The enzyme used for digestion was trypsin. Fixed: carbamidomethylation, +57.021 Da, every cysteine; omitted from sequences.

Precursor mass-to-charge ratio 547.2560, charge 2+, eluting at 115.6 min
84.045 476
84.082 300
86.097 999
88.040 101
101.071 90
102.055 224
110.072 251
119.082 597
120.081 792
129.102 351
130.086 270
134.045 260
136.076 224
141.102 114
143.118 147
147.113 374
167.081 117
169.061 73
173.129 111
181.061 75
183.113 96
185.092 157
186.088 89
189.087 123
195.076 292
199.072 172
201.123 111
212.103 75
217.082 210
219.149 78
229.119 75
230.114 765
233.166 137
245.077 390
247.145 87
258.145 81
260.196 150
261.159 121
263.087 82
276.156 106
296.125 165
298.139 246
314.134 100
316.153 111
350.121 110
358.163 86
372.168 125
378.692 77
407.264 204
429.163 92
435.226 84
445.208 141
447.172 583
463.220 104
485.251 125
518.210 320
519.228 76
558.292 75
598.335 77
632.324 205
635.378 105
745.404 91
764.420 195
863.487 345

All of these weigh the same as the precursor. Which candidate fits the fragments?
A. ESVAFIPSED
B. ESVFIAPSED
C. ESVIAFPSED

Answer: B, ESVFIAPSED. The counts of b and y ions that match are 6 for A, 8 for B and 6 for C.

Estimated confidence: 0.99
Peak identities: {"immonium E-H2O": 84.045, "immonium L/I": 86.097, "immonium D": 88.040, "a1": 102.055, "immonium F": 120.081, "y1": 134.045, "a2": 189.087, "b2-H2O": 199.072, "b2": 217.082, "y2-H2O": 245.077, "y2": 263.087, "int. PSE-H2O": 296.125, "b3-H2O": 298.139, "int. PSE": 314.134, "b3": 316.153, "y3": 350.121, "y4-H2O": 429.163, "a4": 435.226, "b4-H2O": 445.208, "y4": 447.172, "b4": 463.220, "y5": 518.210, "b5-H2O": 558.292}